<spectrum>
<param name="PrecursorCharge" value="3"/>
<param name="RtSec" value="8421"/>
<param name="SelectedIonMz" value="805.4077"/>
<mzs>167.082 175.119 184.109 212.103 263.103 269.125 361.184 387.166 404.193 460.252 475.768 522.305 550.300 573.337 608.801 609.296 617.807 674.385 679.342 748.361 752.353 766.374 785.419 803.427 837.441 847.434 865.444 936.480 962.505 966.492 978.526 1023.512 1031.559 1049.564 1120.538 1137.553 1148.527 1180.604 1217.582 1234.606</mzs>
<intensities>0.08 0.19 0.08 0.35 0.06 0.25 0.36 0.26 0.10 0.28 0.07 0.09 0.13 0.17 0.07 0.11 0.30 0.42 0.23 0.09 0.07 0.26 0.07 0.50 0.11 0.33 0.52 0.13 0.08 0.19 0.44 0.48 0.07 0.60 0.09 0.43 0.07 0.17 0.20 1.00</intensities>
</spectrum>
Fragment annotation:
m/z 175.119: y1 +R
m/z 361.184: y3 +GE
m/z 460.252: y4 +V
m/z 573.337: y5 +L
m/z 674.385: y6 +T
m/z 803.427: y7 +E
m/z 966.492: y8 +Y
m/z 1023.512: y9 +G
m/z 1137.553: y10 +N
m/z 1234.606: y11 +P
m/z 617.807: y11^2
m/z 550.300: b5
m/z 679.342: b6 +E
m/z 766.374: b7 +S
m/z 865.444: b8 +V
m/z 978.526: b9 +L
m/z 1049.564: b10 +A
m/z 1180.604: b11 +M
m/z 785.419: y7-H2O
m/z 1217.582: y11-NH3
m/z 608.801: y11-H2O^2
m/z 609.296: y11-NH3^2
m/z 748.361: b7-H2O
m/z 847.434: b8-H2O
m/z 1031.559: b10-H2O
m/z 522.305: a5
m/z 184.109: internal PN-CO
m/z 212.103: internal PN
m/z 269.125: internal PNG
Call: LADLHESVLAMPNGYETLVGER
Conf.: 99%
Modified residues: none
Chemical formula: C105H168N28O35S
Monoisotopic mass: 2413.1948 Da
Bond coverage: 16 of 21
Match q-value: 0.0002

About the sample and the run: Species listed for the study: Caenorhabditis elegans and Homo sapiens. enzyme=trypsin. How were the spectra acquired? On Q Exactive HF, using HCD.